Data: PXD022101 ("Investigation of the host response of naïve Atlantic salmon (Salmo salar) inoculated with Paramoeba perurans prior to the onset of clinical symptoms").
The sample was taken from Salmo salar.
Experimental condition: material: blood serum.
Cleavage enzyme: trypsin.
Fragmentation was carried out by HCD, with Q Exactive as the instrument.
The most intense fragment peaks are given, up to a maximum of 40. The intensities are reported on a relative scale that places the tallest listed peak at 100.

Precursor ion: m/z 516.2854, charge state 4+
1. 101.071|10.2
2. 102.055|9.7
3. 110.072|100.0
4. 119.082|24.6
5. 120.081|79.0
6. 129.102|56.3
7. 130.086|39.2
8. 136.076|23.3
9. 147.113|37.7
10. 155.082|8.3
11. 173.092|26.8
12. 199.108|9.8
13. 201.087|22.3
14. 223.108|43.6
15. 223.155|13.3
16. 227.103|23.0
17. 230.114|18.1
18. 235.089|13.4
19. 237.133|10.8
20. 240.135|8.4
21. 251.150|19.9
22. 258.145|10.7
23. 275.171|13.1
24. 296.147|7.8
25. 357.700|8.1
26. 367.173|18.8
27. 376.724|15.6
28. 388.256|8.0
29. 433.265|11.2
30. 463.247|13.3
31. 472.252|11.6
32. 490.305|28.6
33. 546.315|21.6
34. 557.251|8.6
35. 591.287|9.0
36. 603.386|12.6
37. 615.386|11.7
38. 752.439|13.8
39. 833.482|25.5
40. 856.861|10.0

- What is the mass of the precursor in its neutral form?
  Using (m/z − 1.00728) × 4, the mass is 2061.112 Da.

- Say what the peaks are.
  147.113 y1
275.171 y2
388.256 y3
615.386 y5
752.439 y6
376.724 y6++
433.265 y7++
546.315 y9++
230.114 b2
367.173 b3
129.102 y1-H2O
130.086 y1-NH3
258.145 y2-NH3
199.108 int PE-CO
223.155 int HI-CO
227.103 int PE
251.150 int HI
591.287 int PEIHN
101.071 imm(Q)
102.055 imm(E)
110.072 imm(H)
120.081 imm(F)

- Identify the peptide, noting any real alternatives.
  {"TQHIKDTFPEIHNLLQK": "high, 90%"}

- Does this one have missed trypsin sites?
  The peptide has 1, after K5.

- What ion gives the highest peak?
  The signal at m/z 110.072 corresponds to imm(H), namely the immonium ion of histidine.

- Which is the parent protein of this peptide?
  LOW QUALITY PROTEIN: complement C3 (LOC106586139, A0A1S3PMF1), residues 302 to 318.